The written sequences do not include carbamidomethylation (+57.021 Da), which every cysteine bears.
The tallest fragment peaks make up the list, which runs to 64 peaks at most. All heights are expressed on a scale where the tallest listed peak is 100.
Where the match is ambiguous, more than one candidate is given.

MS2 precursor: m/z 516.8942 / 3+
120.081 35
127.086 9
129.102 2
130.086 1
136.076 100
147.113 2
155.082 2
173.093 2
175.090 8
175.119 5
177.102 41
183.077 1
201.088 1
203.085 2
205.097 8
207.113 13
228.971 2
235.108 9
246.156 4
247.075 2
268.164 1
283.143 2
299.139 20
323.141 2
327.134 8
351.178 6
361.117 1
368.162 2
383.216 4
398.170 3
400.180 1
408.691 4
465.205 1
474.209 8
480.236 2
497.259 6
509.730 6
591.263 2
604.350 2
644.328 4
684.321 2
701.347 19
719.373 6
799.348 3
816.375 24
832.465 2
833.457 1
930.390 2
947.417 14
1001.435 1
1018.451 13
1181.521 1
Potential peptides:
1) GFYYAMDGFNHAR - confident
Modifications: none | Elemental formula: C71H93N19O19S | Theoretical neutral mass: 1547.6616 Da | Error: -0.5 ppm | Explained intensity: 91% | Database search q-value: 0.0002 | Observed mass: 1547.661 Da | Residues the ladder does not order: G1-F2
Fragment annotation: 175.119: y1, 246.156: y2, 383.216: y3, 497.259: y4, 644.328: y5, 701.347: y6, 351.178: y6++, 816.375: y7, 408.691: y7++, 947.417: y8, 474.209: y8++, 1018.451: y9, 509.730: y9++, 1181.521: y10, 591.263: y10++, 205.097: b2, 368.162: b3, 480.236: y4-NH3, 684.321: y6-NH3, 799.348: y7-NH3, 400.180: y7-NH3++, 930.390: y8-NH3, 465.205: y8-H2O++, 1001.435: y9-NH3, 177.102: a2, 175.090: AM-CO internal, 203.085: AM internal, 207.113: YA-CO internal, 235.108: YA internal, 247.075: MD internal, 299.139: YY-CO internal, 327.134: YY internal, 398.170: YYA internal, 120.081: F immonium, 136.076: Y immonium

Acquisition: Sample details: organism: Metallosphaera javensis and Candidatus Micrarchaeota ARM-1; material: whole cells; treatment: co-culture with symbiont ARM-1. Cleaved with trypsin. Acquisition details: instrument Orbitrap Exploris 480, fragmentation HCD.